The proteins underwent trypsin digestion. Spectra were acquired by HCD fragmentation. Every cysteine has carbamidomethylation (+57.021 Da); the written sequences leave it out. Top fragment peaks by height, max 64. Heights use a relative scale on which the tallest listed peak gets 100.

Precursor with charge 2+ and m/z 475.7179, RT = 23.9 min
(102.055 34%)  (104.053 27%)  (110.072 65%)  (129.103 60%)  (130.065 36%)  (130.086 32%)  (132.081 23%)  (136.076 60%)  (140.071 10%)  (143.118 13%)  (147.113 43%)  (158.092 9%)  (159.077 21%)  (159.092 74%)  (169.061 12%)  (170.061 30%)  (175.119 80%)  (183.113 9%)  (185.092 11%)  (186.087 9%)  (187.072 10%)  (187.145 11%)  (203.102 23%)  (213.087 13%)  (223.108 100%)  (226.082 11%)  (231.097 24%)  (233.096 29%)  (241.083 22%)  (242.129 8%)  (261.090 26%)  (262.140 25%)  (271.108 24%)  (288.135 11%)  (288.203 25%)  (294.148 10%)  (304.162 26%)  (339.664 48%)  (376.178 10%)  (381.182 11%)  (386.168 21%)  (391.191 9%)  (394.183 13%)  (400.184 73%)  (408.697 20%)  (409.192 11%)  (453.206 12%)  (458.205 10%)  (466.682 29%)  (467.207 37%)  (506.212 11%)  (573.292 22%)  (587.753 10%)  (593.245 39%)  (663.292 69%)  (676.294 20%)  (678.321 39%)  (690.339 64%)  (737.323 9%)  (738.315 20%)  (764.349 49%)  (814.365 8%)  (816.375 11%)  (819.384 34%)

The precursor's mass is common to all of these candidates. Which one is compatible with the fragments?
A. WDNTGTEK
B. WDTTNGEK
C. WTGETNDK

C

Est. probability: 99%
Ion assignments: 102.055 immonium E; 129.103 y1-H2O; 130.086 y1-NH3; 147.113 y1; 159.092 immonium W; 262.140 y2; 288.135 b2; 376.178 y3; 467.207 parent-NH3^2; 663.292 y6; 764.349 y7